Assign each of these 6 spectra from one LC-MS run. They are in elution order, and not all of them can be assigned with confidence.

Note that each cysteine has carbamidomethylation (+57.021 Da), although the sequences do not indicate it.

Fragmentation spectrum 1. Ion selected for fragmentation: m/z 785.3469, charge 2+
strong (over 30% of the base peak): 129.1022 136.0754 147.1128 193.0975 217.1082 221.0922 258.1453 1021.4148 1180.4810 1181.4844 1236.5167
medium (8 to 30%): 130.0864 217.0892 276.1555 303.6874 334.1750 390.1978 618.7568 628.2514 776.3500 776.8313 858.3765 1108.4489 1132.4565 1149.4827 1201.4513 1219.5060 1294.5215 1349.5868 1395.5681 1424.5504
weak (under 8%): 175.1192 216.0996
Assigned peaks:
m/z 129.1022: y1-H2O
m/z 130.0864: y1-NH3
m/z 136.0754: imm Y
m/z 147.1128: y1
m/z 193.0975: a2
m/z 221.0922: b2
m/z 258.1453: y2-H2O
m/z 276.1555: y2
m/z 334.1750: b3
m/z 390.1978: y3
m/z 618.7568: y10^2
m/z 628.2514: y5
m/z 776.3500: parent-H2O^2
m/z 776.8313: parent-NH3^2
m/z 858.3765: y7
m/z 1021.4148: y8
m/z 1132.4565: y9-NH3
m/z 1149.4827: y9
m/z 1180.4810: b10
m/z 1181.4844: b10 isotope
m/z 1219.5060: y10-NH3
m/z 1236.5167: y10
m/z 1294.5215: b11
m/z 1349.5868: y11
Peptide call: GYLSQYMVTDNEK + a sodium ion in place of a proton (+21.982 Da) (site open)
Reliability: 90%

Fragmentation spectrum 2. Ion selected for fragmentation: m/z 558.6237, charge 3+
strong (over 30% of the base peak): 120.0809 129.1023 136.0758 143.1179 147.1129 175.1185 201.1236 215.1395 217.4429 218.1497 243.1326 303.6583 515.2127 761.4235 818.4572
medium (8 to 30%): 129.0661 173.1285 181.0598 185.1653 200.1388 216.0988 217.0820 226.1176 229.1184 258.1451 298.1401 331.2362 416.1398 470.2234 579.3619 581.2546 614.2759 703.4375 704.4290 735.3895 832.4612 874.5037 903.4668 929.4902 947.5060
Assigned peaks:
m/z 129.1023: y1-H2O
m/z 147.1129: y1
m/z 200.1388: y2-H2O
m/z 201.1236: y2-NH3
m/z 218.1497: y2
m/z 331.2362: y3
m/z 416.1398: b4
m/z 515.2127: b5
m/z 614.2759: b6
m/z 703.4375: y7
m/z 818.4572: y8
m/z 929.4902: y9-H2O
m/z 947.5060: y9
Peptide call: N(+0.98)GQDVVLEDGTTIIAK
Reliability: 90%
Alternatives: NGQ(+0.98)DVVLEDGTTIIAK 5%
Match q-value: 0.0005

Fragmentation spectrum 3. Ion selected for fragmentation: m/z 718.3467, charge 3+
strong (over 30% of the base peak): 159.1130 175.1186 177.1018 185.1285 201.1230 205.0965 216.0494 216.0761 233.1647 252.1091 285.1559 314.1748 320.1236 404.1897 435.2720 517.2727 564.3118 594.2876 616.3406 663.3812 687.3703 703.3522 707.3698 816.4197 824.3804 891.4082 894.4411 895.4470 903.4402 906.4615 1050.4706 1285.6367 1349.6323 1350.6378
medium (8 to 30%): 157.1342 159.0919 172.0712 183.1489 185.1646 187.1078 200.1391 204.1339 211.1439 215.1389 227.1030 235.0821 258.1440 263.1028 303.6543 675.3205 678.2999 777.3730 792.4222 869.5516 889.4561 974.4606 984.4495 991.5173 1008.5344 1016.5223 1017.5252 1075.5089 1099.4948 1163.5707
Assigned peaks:
m/z 159.0919: imm W
m/z 175.1186: y1
m/z 177.1018: a2
m/z 205.0965: b2
m/z 285.1559: LGN internal
m/z 320.1236: b3
m/z 404.1897: y4
m/z 517.2727: y5
m/z 703.3522: y6
m/z 891.4082: y8
m/z 894.4411: b17-H2O^2
m/z 903.4402: b17^2
m/z 1285.6367: y12-CH4SO
m/z 1349.6323: y12
m/z 1350.6378: y12 isotope
Peptide call: GFDLGNAKPITM(+15.99)GMWIGGDR via the M+1 peak
Reliability: 70%
Alternatives: GFDLGN(+0.98)AKPITM(+15.99)GMWIGGDR 30%

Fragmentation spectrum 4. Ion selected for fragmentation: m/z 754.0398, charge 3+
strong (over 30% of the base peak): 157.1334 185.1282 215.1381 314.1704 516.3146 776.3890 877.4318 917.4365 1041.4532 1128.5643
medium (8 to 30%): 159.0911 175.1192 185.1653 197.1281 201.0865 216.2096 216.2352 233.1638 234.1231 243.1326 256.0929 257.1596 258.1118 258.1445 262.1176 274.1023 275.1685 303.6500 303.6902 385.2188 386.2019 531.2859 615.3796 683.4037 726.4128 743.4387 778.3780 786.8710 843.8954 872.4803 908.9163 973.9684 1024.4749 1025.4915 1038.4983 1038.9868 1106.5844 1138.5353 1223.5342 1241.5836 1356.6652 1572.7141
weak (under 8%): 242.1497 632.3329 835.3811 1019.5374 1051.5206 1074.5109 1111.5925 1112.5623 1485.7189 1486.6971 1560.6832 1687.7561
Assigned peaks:
m/z 157.1334: a2
m/z 185.1282: b2
m/z 201.0865: AE internal
m/z 215.1381: EI-CO internal
m/z 234.1231: FN-CO internal
m/z 242.1497: LQ internal
m/z 243.1326: EI internal
m/z 257.1596: y2-H2O
m/z 258.1445: y2-NH3
m/z 262.1176: FN internal
m/z 275.1685: y2
m/z 314.1704: b3
m/z 385.2188: y3-H2O
m/z 386.2019: y3-NH3
m/z 516.3146: y4
m/z 615.3796: y5
m/z 726.4128: y6-NH3
m/z 743.4387: y6
m/z 778.3780: y13-NH3^2
m/z 786.8710: y13^2
m/z 835.3811: y14-NH3^2
m/z 843.8954: y14^2
m/z 872.4803: y7
m/z 908.9163: y15-NH3^2
m/z 917.4365: y15^2
m/z 973.9684: y16^2
m/z 1019.5374: y8
m/z 1038.4983: y17^2
m/z 1041.4532: b9
m/z 1106.5844: y9
m/z 1223.5342: b11-H2O
m/z 1241.5836: b11
m/z 1356.6652: y11
m/z 1485.7189: y12
Peptide call: LAEIFNSEDISFEQVLQQK with a sodium ion in place of a proton (+21.982 Da); the site is not settled
Reliability: 90%

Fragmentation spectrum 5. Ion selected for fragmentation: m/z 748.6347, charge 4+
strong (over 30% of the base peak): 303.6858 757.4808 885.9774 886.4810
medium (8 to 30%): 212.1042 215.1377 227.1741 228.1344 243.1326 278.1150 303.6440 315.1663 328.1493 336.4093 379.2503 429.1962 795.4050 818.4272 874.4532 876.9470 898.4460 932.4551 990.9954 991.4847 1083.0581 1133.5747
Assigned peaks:
m/z 227.1741: b2
m/z 328.1493: PTE internal
m/z 379.2503: y6^2
m/z 429.1962: PTET internal
m/z 757.4808: y6
m/z 795.4050: y13^2
m/z 876.9470: y14^2
m/z 898.4460: b9
m/z 932.4551: y15-H2O^2
m/z 990.9954: y16^2
m/z 1083.0581: y18^2
m/z 1133.5747: y19^2
Peptide call: LIGDPTETALVQ(+0.98)YGFDHNFDIREVLK
Reliability: 80%
Alternatives: other 20%

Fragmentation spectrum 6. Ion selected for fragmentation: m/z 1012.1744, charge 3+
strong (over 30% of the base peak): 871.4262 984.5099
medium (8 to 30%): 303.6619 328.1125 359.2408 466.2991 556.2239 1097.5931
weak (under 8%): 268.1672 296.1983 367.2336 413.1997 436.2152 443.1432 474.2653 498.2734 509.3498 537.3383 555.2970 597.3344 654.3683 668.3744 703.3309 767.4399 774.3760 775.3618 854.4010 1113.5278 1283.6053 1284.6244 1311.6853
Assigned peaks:
m/z 268.1672: b3
m/z 296.1983: PVV internal
m/z 328.1125: DPD internal
m/z 359.2408: y3
m/z 367.2336: b4
m/z 436.2152: y8^2
m/z 466.2991: b5
m/z 474.2653: y4
m/z 498.2734: PVVAM internal
m/z 537.3383: b6
m/z 556.2239: PDDID internal
m/z 668.3744: b7
m/z 703.3309: y6
m/z 767.4399: b8
m/z 774.3760: y7
m/z 854.4010: y8-NH3
m/z 871.4262: y8
m/z 984.5099: y9
m/z 1097.5931: y10
m/z 1283.6053: b13
m/z 1311.6853: y12
Peptide call: GIPVVAMVDTNADPDDIDVIIPANDDAIR
Reliability: 99%
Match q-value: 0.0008

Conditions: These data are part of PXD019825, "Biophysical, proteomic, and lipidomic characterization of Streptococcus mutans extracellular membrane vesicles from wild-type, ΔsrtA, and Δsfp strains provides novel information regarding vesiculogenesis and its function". The biological source of the sample is Streptococcus mutans serotype C. Experimental condition: material: cytoplasmic membrane; medium: Terleckyj defined medium; genotype: wild type. Peptides were produced with trypsin as the protease. Source instrument: Q Exactive HF.